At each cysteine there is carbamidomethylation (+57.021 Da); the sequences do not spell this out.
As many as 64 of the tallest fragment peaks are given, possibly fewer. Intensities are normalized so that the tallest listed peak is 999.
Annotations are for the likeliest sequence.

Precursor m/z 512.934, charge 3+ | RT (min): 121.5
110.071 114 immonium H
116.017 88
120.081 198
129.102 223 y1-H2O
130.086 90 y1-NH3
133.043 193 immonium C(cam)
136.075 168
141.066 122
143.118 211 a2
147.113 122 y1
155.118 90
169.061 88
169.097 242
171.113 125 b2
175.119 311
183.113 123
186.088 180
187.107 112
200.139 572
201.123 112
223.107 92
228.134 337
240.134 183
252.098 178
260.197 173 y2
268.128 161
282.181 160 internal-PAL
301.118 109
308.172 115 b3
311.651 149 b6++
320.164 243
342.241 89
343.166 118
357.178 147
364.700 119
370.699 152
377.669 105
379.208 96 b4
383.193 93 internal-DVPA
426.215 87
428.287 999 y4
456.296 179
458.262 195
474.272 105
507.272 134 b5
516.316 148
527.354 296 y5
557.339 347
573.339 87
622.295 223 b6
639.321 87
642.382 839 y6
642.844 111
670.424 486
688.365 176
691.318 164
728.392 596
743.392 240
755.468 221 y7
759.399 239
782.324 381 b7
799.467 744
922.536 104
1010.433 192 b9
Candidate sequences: {"LGHAQDCLDVPALK": "very strong"}
Modified residues: only the fixed ones
Molecular formula: C66H109N19O21S
Theoretical neutral mass: 1535.7766 Da
Backbone bonds with an ion: 11 of 13
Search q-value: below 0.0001
Neutral mass: 1535.780 Da

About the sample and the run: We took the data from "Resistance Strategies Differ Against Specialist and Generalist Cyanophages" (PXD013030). Enzyme used for proteolysis: trypsin. Instrument: Q Exactive, HCD.